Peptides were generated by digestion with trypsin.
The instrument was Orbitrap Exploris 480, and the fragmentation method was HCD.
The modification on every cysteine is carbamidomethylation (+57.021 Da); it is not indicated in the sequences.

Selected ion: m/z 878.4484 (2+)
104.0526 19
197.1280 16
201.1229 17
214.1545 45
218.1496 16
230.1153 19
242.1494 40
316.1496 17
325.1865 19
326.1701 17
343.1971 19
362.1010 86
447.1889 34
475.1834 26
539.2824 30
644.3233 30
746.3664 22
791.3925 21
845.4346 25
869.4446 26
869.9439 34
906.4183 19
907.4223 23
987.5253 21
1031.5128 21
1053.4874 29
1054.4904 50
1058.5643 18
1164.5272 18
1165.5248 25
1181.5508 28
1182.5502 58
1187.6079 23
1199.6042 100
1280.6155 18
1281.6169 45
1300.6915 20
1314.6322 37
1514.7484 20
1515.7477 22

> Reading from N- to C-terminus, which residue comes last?
The residue is lysine (K).

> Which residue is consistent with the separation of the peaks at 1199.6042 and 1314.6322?
The gap amounts to 115.0280; the matching residue is aspartate (D) at residue mass 115.0269.

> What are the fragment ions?
y2: 218.1496
y7: 746.3664
y8: 845.4346
y9: 1031.5128
y11: 1199.6042
y12: 1314.6322
y14: 1514.7484
b2: 242.1494
b3: 343.1971
y2-17: 201.1229
y3-17: 316.1496
b3-18: 325.1865
b3-17: 326.1701
b5-18: 539.2824
a2: 214.1545
parent-18(2+): 869.4446
parent-18(2+) M+1: 869.9439
y14 M+1: 1515.7477

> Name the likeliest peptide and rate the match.
- QLTVDPAWVNLADDAK: 99%
Likely also present: MDDIVQFDFPTDSPK (2+, m/z 877.89): b3 362.1010, b4 475.1834, y6 644.3233, y7 791.3925, y8 906.4183, y9 1053.4874, y10 1181.5508, y11 1280.6155